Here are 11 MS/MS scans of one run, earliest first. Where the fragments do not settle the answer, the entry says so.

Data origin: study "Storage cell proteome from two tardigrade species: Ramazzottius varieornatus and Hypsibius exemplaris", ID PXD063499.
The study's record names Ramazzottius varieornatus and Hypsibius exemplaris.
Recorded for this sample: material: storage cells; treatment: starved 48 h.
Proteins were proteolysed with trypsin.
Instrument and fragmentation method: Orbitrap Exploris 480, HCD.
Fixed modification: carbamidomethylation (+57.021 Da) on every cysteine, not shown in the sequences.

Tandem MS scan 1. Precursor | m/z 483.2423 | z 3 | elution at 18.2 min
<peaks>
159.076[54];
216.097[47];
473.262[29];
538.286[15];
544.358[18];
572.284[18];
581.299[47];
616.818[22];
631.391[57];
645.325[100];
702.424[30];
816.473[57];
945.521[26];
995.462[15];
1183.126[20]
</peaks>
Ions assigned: 544.358 is y4, 631.391 is y5 +S, 702.424 is y6 +A, 816.473 is y7 +N, 945.521 is y8 +E, 473.262 is y8^2+, 581.299 is y10^2+ +SE, 616.818 is y11^2+ +A, 645.325 is y12^2+ +G, 159.076 is b2 +SA, 216.097 is b3 +G
Suggested sequence: SAGASEENASIQRK
Confidence in the match: firm
Modifications: none | Bond coverage: 8 of 13 | Protein's organism: Ramazzottius varieornatus | Measured neutral mass: 1446.705 Da

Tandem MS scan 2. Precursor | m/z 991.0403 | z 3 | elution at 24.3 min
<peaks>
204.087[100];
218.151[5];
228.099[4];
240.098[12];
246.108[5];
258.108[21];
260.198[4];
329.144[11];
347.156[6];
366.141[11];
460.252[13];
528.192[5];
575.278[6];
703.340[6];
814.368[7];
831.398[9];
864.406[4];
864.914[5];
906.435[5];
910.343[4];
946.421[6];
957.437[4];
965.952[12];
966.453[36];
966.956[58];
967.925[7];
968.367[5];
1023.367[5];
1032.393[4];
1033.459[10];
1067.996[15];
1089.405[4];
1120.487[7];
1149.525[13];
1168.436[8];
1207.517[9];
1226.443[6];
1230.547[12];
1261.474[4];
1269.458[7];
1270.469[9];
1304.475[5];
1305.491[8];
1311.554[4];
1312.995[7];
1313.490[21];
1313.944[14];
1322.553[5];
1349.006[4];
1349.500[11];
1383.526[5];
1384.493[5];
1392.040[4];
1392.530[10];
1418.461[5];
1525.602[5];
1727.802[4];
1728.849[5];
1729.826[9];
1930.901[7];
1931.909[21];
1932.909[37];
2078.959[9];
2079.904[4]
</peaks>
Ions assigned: 218.151 is y2 +AK, 460.252 is y4 +NQ, 575.278 is y5 +D, 703.340 is y6 +Q, 831.398 is y7 +Q, 946.421 is y8 +D, 1033.459 is y9 +S, 1120.487 is y10 +S, 1207.517 is y11 +S, 1322.553 is y12 +D, 910.343 is y17^2+, 1089.405 is y20^2+ +DQD, 1168.436 is y22^2+ +SA, 1269.458 is y24^2+ +SD, 1312.995 is y25^2+ +S, 347.156 is b4, 814.368 is y7-17, 1023.367 is y19-17^2+, 1304.475 is y25-17^2+, 1383.526 is y27-17^2+, 258.108 is b3-18, 329.144 is b4-18, 228.099 is int(SAS-18), 246.108 is int(SAS), 1313.490 is y25^2+ isotope
Suggested sequence: STSASSDSADQDSADSDDSSSDQQDNQAK plus a sodium ion in place of a proton (+21.982 Da), site not determined
Confidence in the match: good
Protein's organism: Ramazzottius varieornatus | Measured neutral mass: 2970.099 Da

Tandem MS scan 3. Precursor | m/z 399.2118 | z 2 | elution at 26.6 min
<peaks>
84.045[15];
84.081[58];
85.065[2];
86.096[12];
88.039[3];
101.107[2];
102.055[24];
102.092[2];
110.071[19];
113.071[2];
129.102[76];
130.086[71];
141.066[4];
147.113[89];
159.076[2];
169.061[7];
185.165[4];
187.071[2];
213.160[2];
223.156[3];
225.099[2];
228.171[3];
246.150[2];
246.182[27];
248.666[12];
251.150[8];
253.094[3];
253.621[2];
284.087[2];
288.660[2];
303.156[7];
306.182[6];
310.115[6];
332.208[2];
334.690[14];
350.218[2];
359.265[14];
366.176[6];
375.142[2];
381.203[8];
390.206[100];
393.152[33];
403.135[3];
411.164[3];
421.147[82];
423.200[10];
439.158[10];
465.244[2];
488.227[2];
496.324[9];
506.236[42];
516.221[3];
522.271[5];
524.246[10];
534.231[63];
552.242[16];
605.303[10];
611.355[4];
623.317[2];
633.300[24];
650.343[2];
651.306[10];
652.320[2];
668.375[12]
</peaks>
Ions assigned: 147.113 is y1 +K, 246.182 is y2 +V, 359.265 is y3 +L, 496.324 is y4 +H, 248.666 is y4^2+, 611.355 is y5 +D, 306.182 is y5^2+, 668.375 is y6 +G, 334.690 is y6^2+, 187.071 is b2 +EG, 439.158 is b4 +DH, 552.242 is b5 +L, 651.306 is b6 +V, 129.102 is y1-18, 130.086 is y1-17, 228.171 is y2-18, 169.061 is b2-18, 284.087 is b3-18, 421.147 is b4-18, 534.231 is b5-18, 633.300 is b6-18, 102.055 is a1, 159.076 is a2, 411.164 is a4, 524.246 is a5, 623.317 is a6, 390.206 is prec-18^2+, 185.165 is int(LV-28), 213.160 is int(LV), 223.156 is int(HL-28), 225.099 is int(DH-28), 251.150 is int(HL), 253.094 is int(DH), 310.115 is int(GDH), 350.218 is int(HLV), 366.176 is int(DHL), 423.200 is int(GDHL), 465.244 is int(DHLV), 84.045 is imm. E-18, 84.081 is imm. K-17, 86.096 is imm. L/I, 88.039 is imm. D, 101.107 is imm. K, 110.071 is imm. H
Suggested sequence: EGDHLVK
Confidence in the match: firm
Modifications: none | Bond coverage: 6 of 6 | Protein's organism: Ramazzottius varieornatus | Measured neutral mass: 796.409 Da

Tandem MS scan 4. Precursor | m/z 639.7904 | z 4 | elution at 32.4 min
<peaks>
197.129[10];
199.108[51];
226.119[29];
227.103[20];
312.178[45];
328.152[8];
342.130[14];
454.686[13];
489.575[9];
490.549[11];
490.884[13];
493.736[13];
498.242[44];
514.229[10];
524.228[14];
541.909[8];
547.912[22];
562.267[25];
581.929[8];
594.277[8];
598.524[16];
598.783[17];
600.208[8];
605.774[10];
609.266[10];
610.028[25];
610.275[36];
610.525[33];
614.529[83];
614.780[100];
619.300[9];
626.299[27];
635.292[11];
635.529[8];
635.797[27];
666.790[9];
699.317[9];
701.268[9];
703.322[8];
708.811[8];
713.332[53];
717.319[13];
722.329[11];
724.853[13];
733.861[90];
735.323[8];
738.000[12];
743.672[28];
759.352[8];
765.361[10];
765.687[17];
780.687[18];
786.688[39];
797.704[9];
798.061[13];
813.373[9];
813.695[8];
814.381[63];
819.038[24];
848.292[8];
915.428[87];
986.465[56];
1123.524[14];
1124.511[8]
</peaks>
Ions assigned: 312.178 is y2 +HR, 498.242 is y4 +GE, 626.299 is y5 +Q, 713.332 is y6 +S, 814.381 is y7 +T, 915.428 is y8 +T, 986.465 is y9 +A, 493.736 is y9^2+, 1123.524 is y10 +H, 562.267 is y10^2+, 635.797 is y11^2+ +F, 733.861 is y13^2+ +PV, 489.575 is y13^3+, 619.300 is y16^3+ +M[+15.9949]NK, 743.672 is y19^3+ +DEE, 786.688 is y20^3+ +E, 819.038 is y21^3+ +P, 614.529 is y21^4+, 199.108 is b2 +TP, 328.152 is b3 +E, 701.268 is b6 +DEE, 848.292 is b7 +M[+15.9949], 717.319 is b12^2+, 524.228 is b13^3+ +H, 547.912 is b14^3+ +A, 724.853 is y13-18^2+, 635.292 is prec-18^4+, 635.529 is prec-17^4+, 197.129 is int(PV), 227.103 is int(PE), 342.130 is int(PED), 614.780 is y21^4+ isotope
Suggested sequence: TPEDEEM[+15.9949]NKPVFHATTSQGEHR
Confidence in the match: firm
Modifications: oxidation on M7 | Bond coverage: 15 of 21 | Protein's organism: Ramazzottius varieornatus | Measured neutral mass: 2555.132 Da

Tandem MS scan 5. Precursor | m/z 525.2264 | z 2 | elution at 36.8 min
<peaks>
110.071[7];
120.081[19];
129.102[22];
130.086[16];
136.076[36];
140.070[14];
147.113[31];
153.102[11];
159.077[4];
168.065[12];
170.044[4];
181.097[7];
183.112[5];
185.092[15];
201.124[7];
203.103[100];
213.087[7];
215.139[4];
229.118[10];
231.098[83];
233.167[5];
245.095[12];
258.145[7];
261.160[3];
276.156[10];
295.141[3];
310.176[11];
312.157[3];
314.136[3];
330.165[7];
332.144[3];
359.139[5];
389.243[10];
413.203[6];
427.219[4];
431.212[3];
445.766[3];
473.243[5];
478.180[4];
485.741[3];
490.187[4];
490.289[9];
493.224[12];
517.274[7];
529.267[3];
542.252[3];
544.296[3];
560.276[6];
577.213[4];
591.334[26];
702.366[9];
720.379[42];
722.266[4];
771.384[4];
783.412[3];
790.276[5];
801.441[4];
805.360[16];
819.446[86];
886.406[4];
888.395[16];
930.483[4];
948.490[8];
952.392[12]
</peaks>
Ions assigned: 147.113 is y1 +K, 310.176 is y2 +Y, 473.243 is y3 +Y, 560.276 is y4 +S, 805.360 is y6 +NM, 952.392 is y7 +M[+15.9949], 245.095 is b2 +PM[+15.9949], 359.139 is b3 +N, 490.187 is b4 +M, 577.213 is b5 +S, 129.102 is y1-18, 130.086 is y1-17, 542.252 is y4-18, 888.395 is y7-64, 181.097 is b2-64, 295.141 is b3-64, 722.266 is b6-18, 493.224 is prec-64^2+, 136.076 is imm. Y
Suggested sequence: PM[+15.9949]NMSYYK
Confidence in the match: firm
Modifications: oxidation on M2 | Bond coverage: 7 of 7 | Protein's organism: Ramazzottius varieornatus | Measured neutral mass: 1048.438 Da

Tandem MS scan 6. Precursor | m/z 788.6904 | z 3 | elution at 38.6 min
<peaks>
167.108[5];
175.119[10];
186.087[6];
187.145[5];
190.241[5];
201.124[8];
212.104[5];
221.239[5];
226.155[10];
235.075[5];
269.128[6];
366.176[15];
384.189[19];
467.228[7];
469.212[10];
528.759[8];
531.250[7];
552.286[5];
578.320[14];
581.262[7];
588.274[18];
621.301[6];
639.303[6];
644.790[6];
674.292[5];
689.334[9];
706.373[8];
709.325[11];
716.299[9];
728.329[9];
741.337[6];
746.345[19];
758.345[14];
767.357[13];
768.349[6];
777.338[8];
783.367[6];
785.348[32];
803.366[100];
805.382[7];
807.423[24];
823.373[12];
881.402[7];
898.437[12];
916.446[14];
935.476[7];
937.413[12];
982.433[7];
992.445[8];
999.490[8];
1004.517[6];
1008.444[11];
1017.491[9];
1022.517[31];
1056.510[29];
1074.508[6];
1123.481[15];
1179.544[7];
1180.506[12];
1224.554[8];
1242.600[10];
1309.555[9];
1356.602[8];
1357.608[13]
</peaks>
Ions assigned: none
Suggested sequence: no confident match
Measured neutral mass: 2363.049 Da

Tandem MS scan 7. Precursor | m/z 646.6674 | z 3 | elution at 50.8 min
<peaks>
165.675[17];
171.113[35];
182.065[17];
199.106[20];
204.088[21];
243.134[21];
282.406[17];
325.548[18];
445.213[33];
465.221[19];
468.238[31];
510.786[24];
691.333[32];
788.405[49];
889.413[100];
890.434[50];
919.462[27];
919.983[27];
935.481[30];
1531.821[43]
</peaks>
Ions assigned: 691.333 is y7, 889.413 is y9 +PT, 445.213 is y9^2+, 919.462 is y17^2+, 171.113 is b2 +VA, 788.405 is b7, 935.481 is b8 +F, 468.238 is b8^2+, 199.106 is int(PT)
Suggested sequence: VALTEHHFIPTAEGEASK via the M+1 peak
Confidence in the match: good
Modifications: none | Bond coverage: 6 of 17 | Measured neutral mass: 1936.980 Da (M+1 peak)

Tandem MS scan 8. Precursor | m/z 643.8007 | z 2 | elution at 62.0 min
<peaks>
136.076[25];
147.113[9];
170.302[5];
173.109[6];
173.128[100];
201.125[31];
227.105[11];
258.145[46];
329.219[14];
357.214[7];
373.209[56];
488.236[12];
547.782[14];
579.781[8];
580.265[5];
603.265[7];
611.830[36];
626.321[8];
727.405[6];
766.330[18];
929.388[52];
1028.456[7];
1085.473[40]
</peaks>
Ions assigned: 147.113 is y1 +K, 373.209 is y3 +PE, 488.236 is y4 +D, 603.265 is y5 +D, 766.330 is y6 +Y, 929.388 is y7 +Y, 1028.456 is y8 +V, 1085.473 is y9 +G, 201.125 is b2 +SL, 258.145 is b3 +G, 357.214 is b4 +V, 173.128 is a2, 329.219 is a4, 227.105 is int(PE), 136.076 is imm. Y
Suggested sequence: SLGVYYDDPEK via the M+1 peak
Confidence in the match: firm
Modifications: none | Bond coverage: 8 of 10 | Protein's organism: Ramazzottius varieornatus | Measured neutral mass: 1285.587 Da (M+1 peak)

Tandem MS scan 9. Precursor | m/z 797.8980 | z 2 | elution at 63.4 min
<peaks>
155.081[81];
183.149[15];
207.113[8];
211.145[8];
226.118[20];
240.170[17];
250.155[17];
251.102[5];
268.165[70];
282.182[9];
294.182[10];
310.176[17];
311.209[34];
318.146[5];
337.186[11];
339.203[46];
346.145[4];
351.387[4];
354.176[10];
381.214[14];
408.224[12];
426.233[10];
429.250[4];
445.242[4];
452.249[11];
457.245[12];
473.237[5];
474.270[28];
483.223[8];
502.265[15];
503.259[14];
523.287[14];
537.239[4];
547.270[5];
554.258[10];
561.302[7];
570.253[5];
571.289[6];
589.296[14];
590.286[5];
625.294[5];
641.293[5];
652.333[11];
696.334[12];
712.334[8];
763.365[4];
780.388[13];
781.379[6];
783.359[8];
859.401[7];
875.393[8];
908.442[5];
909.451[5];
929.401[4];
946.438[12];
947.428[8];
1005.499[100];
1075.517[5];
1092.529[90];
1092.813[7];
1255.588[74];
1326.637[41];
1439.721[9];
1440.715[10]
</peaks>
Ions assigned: 310.176 is y2 +YK, 381.214 is y3 +A, 452.249 is y4 +A, 523.287 is y5 +A, 652.333 is y6 +E, 780.388 is y7 +Q, 908.442 is y8 +Q, 1005.499 is y9 +P, 503.259 is y9^2+, 1092.529 is y10 +S, 1255.588 is y11 +Y, 1326.637 is y12 +A, 1439.721 is y13 +L, 155.081 is b2 +GP, 268.165 is b3 +L, 339.203 is b4 +A, 502.265 is b5 +Y, 589.296 is b6 +S, 763.365 is y7-17, 1075.517 is y10-17, 250.155 is b3-18, 571.289 is b6-18, 240.170 is a3, 311.209 is a4, 474.270 is a5, 561.302 is a6, 183.149 is int(PL-28), 211.145 is int(PL), 226.118 is int(PQ), 251.102 is int(YS), 282.182 is int(PLA), 354.176 is int(PQQ), 445.242 is int(PLAY), 483.223 is int(PQQE), 554.258 is int(PQQEA), 625.294 is int(PQQEAA), 909.451 is y8 isotope, 1440.715 is y13 isotope
Suggested sequence: GPLAYSPQQEAAAYK via the M+1 peak
Confidence in the match: firm
Modifications: none | Bond coverage: 12 of 14 | Measured neutral mass: 1593.781 Da (M+1 peak)

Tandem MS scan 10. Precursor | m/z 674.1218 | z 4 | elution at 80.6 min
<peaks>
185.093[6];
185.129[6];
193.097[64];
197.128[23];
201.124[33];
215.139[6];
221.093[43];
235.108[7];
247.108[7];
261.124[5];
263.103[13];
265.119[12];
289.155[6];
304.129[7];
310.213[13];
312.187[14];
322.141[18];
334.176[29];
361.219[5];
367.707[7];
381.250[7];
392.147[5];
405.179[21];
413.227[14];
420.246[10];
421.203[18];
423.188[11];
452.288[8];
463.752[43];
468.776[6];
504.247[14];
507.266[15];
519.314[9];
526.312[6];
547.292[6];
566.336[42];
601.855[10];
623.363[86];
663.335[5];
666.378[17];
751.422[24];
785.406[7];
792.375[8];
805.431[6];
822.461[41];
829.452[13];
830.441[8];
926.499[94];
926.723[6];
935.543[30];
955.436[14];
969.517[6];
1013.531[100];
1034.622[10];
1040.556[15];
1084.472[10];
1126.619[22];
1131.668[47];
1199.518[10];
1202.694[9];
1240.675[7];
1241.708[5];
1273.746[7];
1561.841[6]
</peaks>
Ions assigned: 413.227 is y3 +HTR, 526.312 is y4 +I, 623.363 is y5 +P, 312.187 is y5^2+, 751.422 is y6 +Q, 822.461 is y7 +A, 935.543 is y8 +L, 1034.622 is y9 +V, 1131.668 is y10 +P, 566.336 is y10^2+, 1202.694 is y11 +A, 601.855 is y11^2+, 1273.746 is y12 +A, 322.141 is b3 +TGY, 423.188 is b4 +T, 367.707 is y6-17^2+, 805.431 is y7-17, 304.129 is b3-18, 405.179 is b4-18, 504.247 is b5-18, 310.213 is int(PVL), 381.250 is int(APVL)
Suggested sequence: TGYTVTEDKPLTIAAPVLAQPIHTR via the M+1 peak
Confidence in the match: firm
Modifications: none | Bond coverage: 12 of 24 | Protein's organism: Ramazzottius varieornatus | Measured neutral mass: 2692.458 Da (M+1 peak)

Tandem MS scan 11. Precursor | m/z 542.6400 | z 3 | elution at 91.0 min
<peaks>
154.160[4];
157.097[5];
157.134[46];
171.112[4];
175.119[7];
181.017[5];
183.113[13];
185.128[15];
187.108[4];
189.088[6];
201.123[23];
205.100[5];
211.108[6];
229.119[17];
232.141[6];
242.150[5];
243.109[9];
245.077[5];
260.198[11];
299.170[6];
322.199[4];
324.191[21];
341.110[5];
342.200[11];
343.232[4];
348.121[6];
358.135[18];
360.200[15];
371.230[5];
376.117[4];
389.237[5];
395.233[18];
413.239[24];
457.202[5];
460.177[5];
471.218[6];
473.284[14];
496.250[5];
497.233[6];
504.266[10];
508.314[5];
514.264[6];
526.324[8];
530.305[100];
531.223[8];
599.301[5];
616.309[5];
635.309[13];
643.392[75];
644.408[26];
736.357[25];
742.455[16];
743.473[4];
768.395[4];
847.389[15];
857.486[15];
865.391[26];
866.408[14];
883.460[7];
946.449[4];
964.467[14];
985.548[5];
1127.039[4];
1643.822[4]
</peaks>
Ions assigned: 175.119 is y1 +R, 232.141 is y2 +G, 360.200 is y3 +Q, 473.284 is y4 +I, 530.305 is y5 +G, 643.392 is y6 +L, 322.199 is y6^2+, 742.455 is y7 +V, 857.486 is y8 +D, 985.548 is y9 +Q, 229.119 is b2 +EV, 342.200 is b3 +I, 413.239 is b4 +A, 526.324 is b5 +I, 883.460 is b8 +NQD, 211.108 is b2-18, 324.191 is b3-18, 395.233 is b4-18, 508.314 is b5-18, 201.123 is a2, 157.134 is int(IA-28), 171.112 is int(LG), 185.128 is int(IA), 242.150 is int(IQ), 243.109 is int(NQ), 299.170 is int(AIN), 358.135 is int(NQD), 457.202 is int(NQDV), 471.218 is int(INQD)
Suggested sequence: EVIAINQDVLGIQGR via the M+1 peak
Confidence in the match: firm
Modifications: none | Bond coverage: 13 of 14 | Protein's organism: Ramazzottius varieornatus | Measured neutral mass: 1624.898 Da (M+1 peak)